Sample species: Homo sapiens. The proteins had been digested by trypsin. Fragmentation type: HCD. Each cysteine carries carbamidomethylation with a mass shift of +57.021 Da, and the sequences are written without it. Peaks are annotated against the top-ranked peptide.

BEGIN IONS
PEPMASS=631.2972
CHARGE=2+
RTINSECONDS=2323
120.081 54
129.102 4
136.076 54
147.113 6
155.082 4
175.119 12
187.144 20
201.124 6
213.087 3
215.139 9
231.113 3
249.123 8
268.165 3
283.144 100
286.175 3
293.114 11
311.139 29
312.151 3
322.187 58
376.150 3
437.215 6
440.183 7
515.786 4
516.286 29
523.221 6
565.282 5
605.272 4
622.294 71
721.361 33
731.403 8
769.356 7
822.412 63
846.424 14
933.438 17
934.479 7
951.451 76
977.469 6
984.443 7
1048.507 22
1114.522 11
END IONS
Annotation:
- 120.081: Imm-F
- 136.076: Imm-Y
- 175.119: y1
- 201.124: int TV
- 283.144: a2
- 293.114: int YE
- 311.139: b2
- 322.187: y2
- 437.215: y3
- 440.183: b3
- 523.221: b4-H2O
- 605.272: y5-NH3
- 622.294: y5
- 721.361: y6
- 822.412: y7
- 933.438: y8-H2O
- 951.451: y8
- 1114.522: y9
Best hit: FYETVGQDFR
Confidence in the match: 99%
Lower-ranked matches: none found
Formula: C58H80N14O18 | Precursor error: +1.9 ppm | Explained intensity: 78% | Source protein: Heparan sulfate glucosamine 3-O-sulfotransferase 2 (HS3ST2, Q9Y278) | Protein's organism: Homo sapiens | Precursor neutral mass: 1260.580 Da | Order not shown by the fragments: G6-Q7